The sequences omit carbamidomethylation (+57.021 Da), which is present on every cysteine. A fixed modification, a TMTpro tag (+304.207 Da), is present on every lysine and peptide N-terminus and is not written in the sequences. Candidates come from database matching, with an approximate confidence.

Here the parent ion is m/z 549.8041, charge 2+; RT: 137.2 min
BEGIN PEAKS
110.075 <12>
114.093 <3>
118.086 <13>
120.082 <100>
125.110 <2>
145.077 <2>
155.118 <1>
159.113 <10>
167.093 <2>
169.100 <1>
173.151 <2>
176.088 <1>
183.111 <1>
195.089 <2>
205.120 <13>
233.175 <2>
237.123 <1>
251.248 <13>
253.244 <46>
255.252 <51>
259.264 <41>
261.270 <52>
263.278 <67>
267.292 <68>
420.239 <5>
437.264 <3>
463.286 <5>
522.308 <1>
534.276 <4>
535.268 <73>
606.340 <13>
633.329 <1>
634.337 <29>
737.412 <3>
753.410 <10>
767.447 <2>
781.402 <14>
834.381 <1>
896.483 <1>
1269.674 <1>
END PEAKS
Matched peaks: 118.086 = y1, 120.082 = imm F, 205.120 = y2, 420.239 = b1, 535.268 = b2, 606.340 = a3, 634.337 = b3, 753.410 = a4, 781.402 = b4
Sequence: DDVFLSV (prob. 98%)
Modified residues: only the fixed ones; Formula: C44[13C]7H80N8[15N]2O16; Share of listed intensity explained: 40%; Backbone bonds with an ion: 6 of 6; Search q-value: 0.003; Observed mass: 1097.594 Da; Termini: one end was not made by the enzyme; Stretches of unproven order: none

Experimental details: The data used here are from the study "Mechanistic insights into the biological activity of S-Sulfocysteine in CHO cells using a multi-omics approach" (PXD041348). Derived from Cricetulus griseus. Sample details: run type: fraction series; strain: CHO-K1 GS; material: cells; extract: tryptic peptides, high pH reversed-phase fraction; fraction: fraction 2. Proteins were digested with trypsin. Measurements were performed with timsTOF Pro as the instrument.